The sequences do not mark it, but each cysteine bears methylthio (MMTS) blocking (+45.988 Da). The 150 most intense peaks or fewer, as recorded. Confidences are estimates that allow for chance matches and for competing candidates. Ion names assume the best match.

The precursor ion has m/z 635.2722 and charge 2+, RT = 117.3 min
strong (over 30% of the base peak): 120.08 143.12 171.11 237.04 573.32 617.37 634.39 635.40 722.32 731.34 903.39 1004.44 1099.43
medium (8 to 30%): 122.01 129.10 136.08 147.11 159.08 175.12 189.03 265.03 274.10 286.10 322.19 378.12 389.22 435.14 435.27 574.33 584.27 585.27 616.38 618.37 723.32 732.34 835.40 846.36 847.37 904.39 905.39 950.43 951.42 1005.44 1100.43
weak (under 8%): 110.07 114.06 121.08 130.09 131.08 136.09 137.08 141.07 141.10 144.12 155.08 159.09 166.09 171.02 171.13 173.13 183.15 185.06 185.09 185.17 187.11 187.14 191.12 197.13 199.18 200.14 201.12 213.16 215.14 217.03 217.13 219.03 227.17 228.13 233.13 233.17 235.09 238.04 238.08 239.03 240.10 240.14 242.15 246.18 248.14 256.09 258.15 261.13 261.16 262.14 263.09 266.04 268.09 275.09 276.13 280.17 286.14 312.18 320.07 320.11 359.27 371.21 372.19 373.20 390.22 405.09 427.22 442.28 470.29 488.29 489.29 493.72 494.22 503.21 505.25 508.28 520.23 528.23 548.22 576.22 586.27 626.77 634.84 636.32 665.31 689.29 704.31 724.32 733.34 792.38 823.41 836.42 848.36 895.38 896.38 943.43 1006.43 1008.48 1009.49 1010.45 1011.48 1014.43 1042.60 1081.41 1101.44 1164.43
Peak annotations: {"129.10": "y1-H2O", "130.09": "y1-NH3", "143.12": "a2", "144.12": "a2 isotope", "147.11": "y1", "171.11": "b2", "258.15": "y2-H2O", "320.11": "b3", "378.12": "internal LCD", "427.22": "internal PSLE", "435.14": "b4", "520.23": "a5", "548.22": "b5", "573.32": "y5", "574.33": "y5 isotope", "704.31": "y6-H2O", "722.32": "y6", "723.32": "y6 isotope", "724.32": "y6 2nd isotope", "835.40": "y7", "950.43": "y8", "1099.43": "y9", "1100.43": "y9 isotope", "1101.44": "y9 2nd isotope"}
Proposed peptide: GLCDLCPSLEK (confidence 99%)
Modified residues: only the fixed ones
Molecular formula: C51H88N12O17S4
Calculated monoisotopic mass: 1268.5273 Da
Mass error: +2.0 ppm
Matched intensity: 31%
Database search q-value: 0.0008
Protein's organism: Rattus norvegicus

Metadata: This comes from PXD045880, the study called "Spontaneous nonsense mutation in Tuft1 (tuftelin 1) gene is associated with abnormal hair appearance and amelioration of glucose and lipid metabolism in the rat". Derived from Rattus norvegicus. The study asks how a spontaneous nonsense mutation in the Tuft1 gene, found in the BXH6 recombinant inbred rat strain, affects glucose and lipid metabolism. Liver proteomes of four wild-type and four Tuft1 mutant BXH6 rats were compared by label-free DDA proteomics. The sample: strain: BXH6 recombinant inbred; material: liver; genotype: Tuft1 nonsense mutant. The protease used was trypsin. Spectra were acquired by HCD fragmentation; the instrument was Orbitrap Exploris 480.